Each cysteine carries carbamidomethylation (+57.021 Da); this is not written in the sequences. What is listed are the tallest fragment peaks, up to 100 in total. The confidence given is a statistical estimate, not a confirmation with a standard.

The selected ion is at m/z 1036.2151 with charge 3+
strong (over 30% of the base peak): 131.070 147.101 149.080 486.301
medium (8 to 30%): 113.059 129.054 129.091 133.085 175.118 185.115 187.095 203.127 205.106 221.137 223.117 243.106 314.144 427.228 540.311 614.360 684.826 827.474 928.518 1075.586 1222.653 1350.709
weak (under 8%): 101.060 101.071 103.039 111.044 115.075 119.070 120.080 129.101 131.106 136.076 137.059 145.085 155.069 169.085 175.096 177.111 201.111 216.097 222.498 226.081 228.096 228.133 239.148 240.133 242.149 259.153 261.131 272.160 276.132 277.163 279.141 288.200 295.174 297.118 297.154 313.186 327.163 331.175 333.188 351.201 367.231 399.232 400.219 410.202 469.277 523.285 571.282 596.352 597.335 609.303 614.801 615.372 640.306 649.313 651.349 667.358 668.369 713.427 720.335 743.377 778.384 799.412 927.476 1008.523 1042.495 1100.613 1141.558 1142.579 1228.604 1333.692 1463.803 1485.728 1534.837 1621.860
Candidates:
#1 NQALLQMQDVSSAVSALQFFTNVQPTIR, probability 90%
Modified residues: none
Elemental formula: C136H220N38O43S
Explained intensity: 37%
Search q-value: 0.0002
Measured neutral mass: 3105.623 Da
Order not fixed by the main ion series: N1-Q2, S12-V14, P25-T26
Marked peaks:
mz,ion
101.071,Imm-Q
120.080,Imm-F
175.118,y_1
226.081,b_2-NH3
243.106,b_2
272.160,int SAL
288.200,y_2
297.118,b_3-NH3
313.186,int QAL
314.144,b_3
327.163,int QPT
399.232,a_4
400.219,int SALQ
410.202,b_4-NH3
427.228,b_4
469.277,y_4-NH3
486.301,y_4
523.285,b_5-NH3
540.311,b_5
596.352,y_5-H2O
597.335,y_5-NH3
614.360,y_5
651.349,b_6-NH3
668.369,b_6
713.427,y_6
799.412,b_7
827.474,y_7
927.476,b_8
928.518,y_8
1042.495,b_9
1075.586,y_9
1141.558,b_10
1222.653,y_10
1228.604,b_11
1333.692,y_11-NH3
1350.709,y_11
1463.803,y_12
1485.728,b_14
1534.837,y_13
1621.860,y_14

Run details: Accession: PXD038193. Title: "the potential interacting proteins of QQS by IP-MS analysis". The analysed material came from Arabidopsis thaliana. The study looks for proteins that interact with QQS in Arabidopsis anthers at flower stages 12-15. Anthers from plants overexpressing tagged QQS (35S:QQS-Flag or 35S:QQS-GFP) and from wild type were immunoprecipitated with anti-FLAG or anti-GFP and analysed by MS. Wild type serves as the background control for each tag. Experimental condition: material: anthers; time: flower stage 12-15; genotype: QQS overexpression (35S:QQS-GFP); extract: anti-GFP immunoprecipitation. The digestion used trypsin. The peptide ions were fragmented by HCD; the mass spectrometer was LTQ.